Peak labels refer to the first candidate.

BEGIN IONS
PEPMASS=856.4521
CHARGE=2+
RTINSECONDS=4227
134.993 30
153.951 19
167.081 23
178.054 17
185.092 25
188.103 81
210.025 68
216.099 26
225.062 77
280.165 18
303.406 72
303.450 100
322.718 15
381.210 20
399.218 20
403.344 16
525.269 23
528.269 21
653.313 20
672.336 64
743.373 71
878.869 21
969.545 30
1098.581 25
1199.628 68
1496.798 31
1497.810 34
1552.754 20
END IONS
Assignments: 188.103 is a2, 743.373 is y6, 1199.628 is y10, 672.336 is y5, 1497.810 is y13 iso1, 1496.798 is y13, 969.545 is y8, 216.099 is b2, 1098.581 is y9, 525.269 is y4, 528.269 is PSLTE internal
Best match: NTPSLTEILAFYQSK - 99%
Modified residues: none | Chemical formula: C78H122N18O25 | Calculated mass: 1710.8829 Da | Intensity explained: 45% | Cleavages seen: 7 of 14 | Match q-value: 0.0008

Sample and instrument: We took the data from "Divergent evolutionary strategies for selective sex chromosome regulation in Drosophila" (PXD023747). The material is from Drosophila virilis. Sample details: treatment: FLAG pull-down of MSL2vir-FLAG; extract: anti-FLAG affinity purification, on-bead tryptic digest. Cleavage enzyme: trypsin. Which instrument and fragmentation? Q Exactive HF and HCD.